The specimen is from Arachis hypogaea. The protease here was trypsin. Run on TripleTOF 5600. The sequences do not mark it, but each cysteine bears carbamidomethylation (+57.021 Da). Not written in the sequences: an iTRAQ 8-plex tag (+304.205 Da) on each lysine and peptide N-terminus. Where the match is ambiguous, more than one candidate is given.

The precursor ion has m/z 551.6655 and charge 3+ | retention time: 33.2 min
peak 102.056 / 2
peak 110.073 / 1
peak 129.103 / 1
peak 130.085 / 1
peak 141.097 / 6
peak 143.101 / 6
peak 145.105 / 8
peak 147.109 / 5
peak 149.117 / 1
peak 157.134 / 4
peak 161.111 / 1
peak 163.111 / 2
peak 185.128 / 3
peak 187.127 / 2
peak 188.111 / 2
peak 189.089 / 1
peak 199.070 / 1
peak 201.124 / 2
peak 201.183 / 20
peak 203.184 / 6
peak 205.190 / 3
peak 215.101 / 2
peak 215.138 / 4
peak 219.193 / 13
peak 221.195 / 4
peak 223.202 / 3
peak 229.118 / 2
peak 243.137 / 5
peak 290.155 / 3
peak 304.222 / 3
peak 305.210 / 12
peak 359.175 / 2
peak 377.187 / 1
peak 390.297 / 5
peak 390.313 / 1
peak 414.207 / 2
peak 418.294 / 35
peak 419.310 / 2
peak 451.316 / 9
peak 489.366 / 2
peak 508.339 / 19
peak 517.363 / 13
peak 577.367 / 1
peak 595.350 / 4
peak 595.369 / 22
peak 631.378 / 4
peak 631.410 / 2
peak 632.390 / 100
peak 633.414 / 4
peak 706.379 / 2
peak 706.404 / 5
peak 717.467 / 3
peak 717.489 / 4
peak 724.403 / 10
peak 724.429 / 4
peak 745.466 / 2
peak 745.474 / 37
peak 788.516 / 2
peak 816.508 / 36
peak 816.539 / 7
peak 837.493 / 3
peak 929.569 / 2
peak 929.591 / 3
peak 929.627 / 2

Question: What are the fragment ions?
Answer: {"y1 +K": 451.316, "y2 +G": 508.339, "y3 +S": 595.369, "y4 +E": 724.403, "y5 +L": 837.493, "b1 +L": 418.294, "b2 +V": 517.363, "b3 +D": 632.390, "b4 +L": 745.474, "b5 +A": 816.508, "b6 +L": 929.591, "y4-H2O": 706.404, "a1": 390.297, "a2": 489.366, "a5": 788.516, "int LA-CO": 157.134, "int LA": 185.128, "int DL-CO": 201.124, "int VD": 215.101, "int DL": 229.118, "immonium E": 102.056, "whole tag": 305.210}

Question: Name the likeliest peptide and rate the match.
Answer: {"LVDLALESGK": "99%"}

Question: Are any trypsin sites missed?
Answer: No.

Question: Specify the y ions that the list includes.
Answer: y1, y2, y3, y4 and y5.